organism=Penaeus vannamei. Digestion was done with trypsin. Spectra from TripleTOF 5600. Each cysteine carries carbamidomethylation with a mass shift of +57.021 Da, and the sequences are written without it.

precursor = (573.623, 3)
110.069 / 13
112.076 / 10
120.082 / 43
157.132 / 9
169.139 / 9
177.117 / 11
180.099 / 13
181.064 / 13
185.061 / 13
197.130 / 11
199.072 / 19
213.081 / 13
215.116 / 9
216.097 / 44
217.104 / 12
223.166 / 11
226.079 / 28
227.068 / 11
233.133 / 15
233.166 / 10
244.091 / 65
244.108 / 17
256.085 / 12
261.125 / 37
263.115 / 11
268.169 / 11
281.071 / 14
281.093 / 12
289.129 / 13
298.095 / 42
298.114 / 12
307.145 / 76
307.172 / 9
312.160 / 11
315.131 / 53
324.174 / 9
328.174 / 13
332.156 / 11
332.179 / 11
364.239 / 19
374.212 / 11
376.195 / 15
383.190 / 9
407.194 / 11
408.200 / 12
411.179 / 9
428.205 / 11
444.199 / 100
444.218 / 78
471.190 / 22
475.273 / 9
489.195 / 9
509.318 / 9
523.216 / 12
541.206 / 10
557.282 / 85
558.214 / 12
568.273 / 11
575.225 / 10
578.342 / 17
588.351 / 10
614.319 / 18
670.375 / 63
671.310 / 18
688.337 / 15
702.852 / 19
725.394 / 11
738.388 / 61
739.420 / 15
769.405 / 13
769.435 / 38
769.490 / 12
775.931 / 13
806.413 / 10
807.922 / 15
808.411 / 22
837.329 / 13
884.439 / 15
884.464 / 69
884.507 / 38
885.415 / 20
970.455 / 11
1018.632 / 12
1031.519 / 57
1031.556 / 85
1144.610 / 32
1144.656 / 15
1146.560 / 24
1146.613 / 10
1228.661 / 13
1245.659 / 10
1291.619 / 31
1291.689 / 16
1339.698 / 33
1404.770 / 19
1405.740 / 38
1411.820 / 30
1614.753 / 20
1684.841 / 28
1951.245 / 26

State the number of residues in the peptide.
It has 14 residues.

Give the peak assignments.
Imm-H	110.069
Imm-F	120.082
a2	216.097
b2-H2O	226.079
b2-NH3	227.068
b2	244.091
y2	307.145
b3	315.131
int. LM[Oxidation]L	374.212
int. IHC	411.179
y3	444.199
int. M[Oxidation]LFD	523.216
y4	557.282
b5-NH3	558.214
y5	670.375
b6-NH3	671.310
b6	688.337
y12^2	738.388
y6	769.435
y7	884.464
y8	1031.519
y9	1144.610

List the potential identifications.
NEALM[Oxidation]LFDVLIHCK
Confidence in the match: confident, 99%

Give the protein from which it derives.
Hemocyanin (A0A1Y0DT76), residues 95 to 108; it is shared, with other genes numbering 4.

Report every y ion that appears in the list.
y2, y3, y4, y5, y6, y7, y8, y9 and y12.